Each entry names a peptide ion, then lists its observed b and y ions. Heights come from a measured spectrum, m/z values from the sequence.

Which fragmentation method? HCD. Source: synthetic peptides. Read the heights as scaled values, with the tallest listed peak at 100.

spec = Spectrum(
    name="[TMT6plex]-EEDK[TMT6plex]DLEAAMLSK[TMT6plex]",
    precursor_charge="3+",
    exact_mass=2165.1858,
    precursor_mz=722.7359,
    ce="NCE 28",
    masses=[538.29,730.39,659.35,694.87,463.31,795.91,782.46,576.39,707.43,603.28,852.45,594.83,849.51,376.28,778.47,1091.63,895.97,359.21,839.98,488.26,489.78,480.77,904.50],
    heights=[100,83,66,51,47,46,37,34,34,29,27,22,20,19,17,15,10,8,7,5,5,3,3],
    assignment=["b5^2","b9^2","b7^2","b8^2","y2","b10^2","y10^2","y3","y4","b3","b11^2","b6^2","y6","y1","y5","y8","b12^2","b1","y11^2","b2","y7^2","b4^2","y12^2"]
)

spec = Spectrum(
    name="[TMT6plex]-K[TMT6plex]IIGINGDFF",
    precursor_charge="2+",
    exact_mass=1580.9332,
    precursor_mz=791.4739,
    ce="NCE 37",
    masses=[635.40,549.38,587.43,492.35,870.62,577.89,700.51,708.93,813.60,1269.79,313.15,983.70,1097.74,166.09,1154.77],
    heights=[100,17,13,10,10,8,8,7,7,7,6,5,3,2,1],
    assignment=["b8^2","b6^2","b1","b5^2","b4","b7^2","b2","b9^2","b3","b8","y2","b5","b6","y1","b7"]
)

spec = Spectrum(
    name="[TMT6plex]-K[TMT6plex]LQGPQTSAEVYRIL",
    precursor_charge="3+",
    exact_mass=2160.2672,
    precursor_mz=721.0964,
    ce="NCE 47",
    masses=[414.79,294.22,443.30,587.43,555.86,401.29,350.76,663.42,606.38,649.90,828.57,491.83,700.51,564.35,950.53,749.94,885.59,245.19,792.46,1051.58,132.10,685.41,863.50,1333.71],
    heights=[100,89,68,68,55,48,47,28,27,25,25,20,20,15,14,13,13,11,10,10,9,9,7,6],
    assignment=["b3^2","b1^2","b4^2","b1","b6^2","y3","b2^2","y5","b7^2","b8^2","b3","b5^2","b2","y4","y8","b10^2","b4","y2","y6","y9","y1","b9^2","y7","y12"]
)

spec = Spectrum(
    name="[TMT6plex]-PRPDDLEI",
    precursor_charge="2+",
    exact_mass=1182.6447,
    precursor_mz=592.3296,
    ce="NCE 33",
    masses=[405.72,526.78,348.21,462.26,810.43,132.10,1052.56,923.51,261.14],
    heights=[100,42,31,10,4,3,3,2,1],
    assignment=["b5^2","b7^2","b4^2","b6^2","b5","y1","b7","b6","y2"]
)